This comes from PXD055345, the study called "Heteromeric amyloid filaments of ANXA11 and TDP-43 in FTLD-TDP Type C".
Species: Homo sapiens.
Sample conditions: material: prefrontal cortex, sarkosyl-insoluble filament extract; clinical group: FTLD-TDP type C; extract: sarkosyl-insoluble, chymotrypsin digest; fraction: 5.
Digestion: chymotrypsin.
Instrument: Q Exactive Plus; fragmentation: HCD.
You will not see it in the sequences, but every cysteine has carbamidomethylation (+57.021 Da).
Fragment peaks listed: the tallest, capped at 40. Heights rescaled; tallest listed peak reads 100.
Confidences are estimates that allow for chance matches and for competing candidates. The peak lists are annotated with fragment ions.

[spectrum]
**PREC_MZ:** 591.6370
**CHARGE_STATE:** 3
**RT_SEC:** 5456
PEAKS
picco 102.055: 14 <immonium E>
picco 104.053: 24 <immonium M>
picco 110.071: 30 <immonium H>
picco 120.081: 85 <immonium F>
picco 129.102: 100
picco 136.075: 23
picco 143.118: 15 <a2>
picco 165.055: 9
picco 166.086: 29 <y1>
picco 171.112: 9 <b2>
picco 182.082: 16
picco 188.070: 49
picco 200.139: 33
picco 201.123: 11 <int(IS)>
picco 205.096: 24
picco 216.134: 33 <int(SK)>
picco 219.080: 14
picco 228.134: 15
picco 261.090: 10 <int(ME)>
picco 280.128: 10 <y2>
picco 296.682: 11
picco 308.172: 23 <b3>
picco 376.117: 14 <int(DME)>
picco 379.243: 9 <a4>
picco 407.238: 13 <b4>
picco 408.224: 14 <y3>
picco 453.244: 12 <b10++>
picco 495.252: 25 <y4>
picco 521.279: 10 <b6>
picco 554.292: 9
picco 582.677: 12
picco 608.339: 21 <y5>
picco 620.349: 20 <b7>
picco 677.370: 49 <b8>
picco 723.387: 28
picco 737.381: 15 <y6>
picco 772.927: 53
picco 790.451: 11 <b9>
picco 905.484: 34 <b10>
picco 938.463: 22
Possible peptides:
1) LGHVGGVGIDMEISKNF (very high)
Elemental formula: C78H125N21O24S; Monoisotopic mass: 1771.8927 Da; Error: -2.0 ppm; Explained intensity: 56%; Cleavages seen: 14 of 16; Protein match: Dihydrolipoyl dehydrogenase, mitochondrial (DLD, P09622)